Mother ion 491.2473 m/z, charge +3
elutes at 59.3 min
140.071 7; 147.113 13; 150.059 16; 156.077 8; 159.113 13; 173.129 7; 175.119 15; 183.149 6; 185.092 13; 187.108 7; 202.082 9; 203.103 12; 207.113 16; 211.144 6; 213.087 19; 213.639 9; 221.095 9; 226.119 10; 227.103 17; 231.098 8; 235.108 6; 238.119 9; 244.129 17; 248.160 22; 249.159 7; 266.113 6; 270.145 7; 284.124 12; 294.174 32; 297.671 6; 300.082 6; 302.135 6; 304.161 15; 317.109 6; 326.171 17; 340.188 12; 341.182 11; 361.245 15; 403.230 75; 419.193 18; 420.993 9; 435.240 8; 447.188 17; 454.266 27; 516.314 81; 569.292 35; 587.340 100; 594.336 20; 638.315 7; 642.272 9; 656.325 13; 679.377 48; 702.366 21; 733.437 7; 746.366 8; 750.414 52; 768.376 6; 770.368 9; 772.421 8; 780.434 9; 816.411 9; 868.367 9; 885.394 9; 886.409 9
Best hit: KDPLDSNDPEITK, 0.99
PTMs: none
Molecular formula: C62H102N16O25
Precursor error: -0.1 ppm
Explained intensity: 41%
Bond coverage: 10 of 12
From protein: Origin recognition complex subunit 2 (Orc2, Q60862)
Organism: Mus musculus
Neutral mass: 1470.720 Da
Stretches of unproven order: K1-D2, P9-E10
Fragment ions:
y1 147.113
b2-H2O 226.119
b2-NH3 227.103
b2 244.129
y2 248.160
y5^2+ 294.174
internal DSN 317.109
internal DPL 326.171
internal PEI 340.188
b3 341.182
y3 361.245
b4 454.266
b5 569.292
y5 587.340
b6-H2O 638.315
internal PLDSND 642.272
b6 656.325
y6 702.366
b7 770.368
y7 816.411
b8-NH3 868.367
b8 885.394
y8-NH3 886.409

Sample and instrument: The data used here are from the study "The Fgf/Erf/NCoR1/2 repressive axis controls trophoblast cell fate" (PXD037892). organism=Mus musculus. Recorded for this sample: strain: TSGFP trophoblast stem cell line; material: trophoblast stem cells; genotype: Tbl1x-3xFlag overexpression; treatment: PD0325901; dose: 3 µM; extract: anti-FLAG co-immunoprecipitation of nuclear extract, on-bead digest; method: Orbitrap Fusion Lumos. Digestion: trypsin. The peptide ions were fragmented by HCD.